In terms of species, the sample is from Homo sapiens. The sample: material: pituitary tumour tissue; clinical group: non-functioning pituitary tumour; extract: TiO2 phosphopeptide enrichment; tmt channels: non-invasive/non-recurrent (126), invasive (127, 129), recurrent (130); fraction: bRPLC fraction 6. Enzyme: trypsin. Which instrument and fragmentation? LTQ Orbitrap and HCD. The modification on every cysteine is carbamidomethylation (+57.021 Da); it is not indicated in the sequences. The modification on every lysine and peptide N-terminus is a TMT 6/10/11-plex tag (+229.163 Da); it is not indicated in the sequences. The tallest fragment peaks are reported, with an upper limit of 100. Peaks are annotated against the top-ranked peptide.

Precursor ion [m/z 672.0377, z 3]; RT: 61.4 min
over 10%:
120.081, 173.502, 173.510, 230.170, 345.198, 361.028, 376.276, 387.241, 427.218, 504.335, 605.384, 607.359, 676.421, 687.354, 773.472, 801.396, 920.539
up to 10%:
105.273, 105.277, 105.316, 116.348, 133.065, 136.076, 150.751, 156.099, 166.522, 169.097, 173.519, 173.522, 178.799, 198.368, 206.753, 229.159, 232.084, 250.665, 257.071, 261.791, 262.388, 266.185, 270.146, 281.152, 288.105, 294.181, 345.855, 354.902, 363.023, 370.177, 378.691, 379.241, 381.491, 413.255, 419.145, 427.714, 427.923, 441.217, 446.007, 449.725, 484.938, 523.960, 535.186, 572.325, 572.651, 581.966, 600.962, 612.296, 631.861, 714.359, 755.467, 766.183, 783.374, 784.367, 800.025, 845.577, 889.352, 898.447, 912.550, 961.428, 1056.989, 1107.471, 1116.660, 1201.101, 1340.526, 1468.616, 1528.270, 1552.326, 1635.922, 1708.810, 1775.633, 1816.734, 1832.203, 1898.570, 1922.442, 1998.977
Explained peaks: 120.08 = imm(F); 169.10 = int PA; 230.17 = whole tag; 270.15 = int PAT; 294.18 = int PPV; 345.20 = b_1; 376.28 = y_1; 387.24 = y_5^2+; 504.34 = y_2; 572.33 = b_3; 605.38 = y_3; 607.36 = y_9^2+; 676.42 = y_4; 687.35 = b_4; 755.47 = y_5-H2O; 773.47 = y_5; 784.37 = b_5-NH3; 801.40 = b_5; 898.45 = b_6; 920.54 = y_6; 1116.66 = y_8
Top hit: DINDNPPVFPATQK
Est. probability: 99%
Alternative assignments: none
PTMs: only the fixed ones
Formula: C85[13C]8H146N20[15N]2O27
Calculated mass: 2013.0937 Da
Precursor mass error: -1.2 ppm
Share of listed intensity explained: 45%
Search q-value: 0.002
Order not shown by the fragments: I2-N3, P7-V8